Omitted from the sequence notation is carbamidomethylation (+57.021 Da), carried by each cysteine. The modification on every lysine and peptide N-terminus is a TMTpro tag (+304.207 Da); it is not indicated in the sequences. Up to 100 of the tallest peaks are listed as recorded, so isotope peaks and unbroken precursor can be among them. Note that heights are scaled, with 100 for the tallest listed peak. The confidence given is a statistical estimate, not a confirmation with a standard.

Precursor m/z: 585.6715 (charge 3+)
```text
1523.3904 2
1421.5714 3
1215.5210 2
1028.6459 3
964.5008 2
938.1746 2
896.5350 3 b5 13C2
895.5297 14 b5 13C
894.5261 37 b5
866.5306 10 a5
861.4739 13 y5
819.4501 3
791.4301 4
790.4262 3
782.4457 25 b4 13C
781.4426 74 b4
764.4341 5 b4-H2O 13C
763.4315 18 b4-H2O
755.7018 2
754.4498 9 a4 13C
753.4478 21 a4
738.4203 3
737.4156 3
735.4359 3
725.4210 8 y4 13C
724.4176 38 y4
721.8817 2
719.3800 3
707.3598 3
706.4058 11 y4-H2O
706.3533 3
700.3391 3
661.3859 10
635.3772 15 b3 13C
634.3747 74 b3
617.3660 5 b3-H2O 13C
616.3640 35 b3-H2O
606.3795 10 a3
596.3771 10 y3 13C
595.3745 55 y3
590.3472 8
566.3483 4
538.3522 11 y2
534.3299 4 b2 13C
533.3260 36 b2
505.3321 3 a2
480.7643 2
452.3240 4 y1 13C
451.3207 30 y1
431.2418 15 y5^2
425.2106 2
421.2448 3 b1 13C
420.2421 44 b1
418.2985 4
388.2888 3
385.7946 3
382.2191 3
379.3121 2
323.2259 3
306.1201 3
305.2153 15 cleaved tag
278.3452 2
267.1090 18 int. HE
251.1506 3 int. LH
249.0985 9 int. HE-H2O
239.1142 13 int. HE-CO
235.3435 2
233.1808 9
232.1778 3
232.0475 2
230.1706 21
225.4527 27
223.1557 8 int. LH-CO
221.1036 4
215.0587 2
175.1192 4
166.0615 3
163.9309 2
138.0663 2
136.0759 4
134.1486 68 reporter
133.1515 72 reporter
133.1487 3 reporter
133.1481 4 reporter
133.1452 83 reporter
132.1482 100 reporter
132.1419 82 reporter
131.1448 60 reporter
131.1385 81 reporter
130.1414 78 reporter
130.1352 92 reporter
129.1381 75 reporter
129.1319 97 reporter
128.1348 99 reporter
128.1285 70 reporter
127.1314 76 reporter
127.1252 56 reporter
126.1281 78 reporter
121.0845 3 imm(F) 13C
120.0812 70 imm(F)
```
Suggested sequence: DLTFLHEGSK
Certainty: 99%
Modified residues: only the fixed ones
Elemental formula: C67[13C]14H129N15[15N]4O23
Theoretical neutral mass: 1753.9860 Da
Precursor mass error: +3.8 ppm
Matched intensity: 92%
Cleavages seen: 9 of 9
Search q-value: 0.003
Protein's organism: Rattus norvegicus
Observed mass: 1753.993 Da
Stretches of unproven order: none

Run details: The sample comes from Rattus norvegicus. Digestion: trypsin. For these measurements the instrument was Orbitrap Fusion and fragmentation was done by HCD.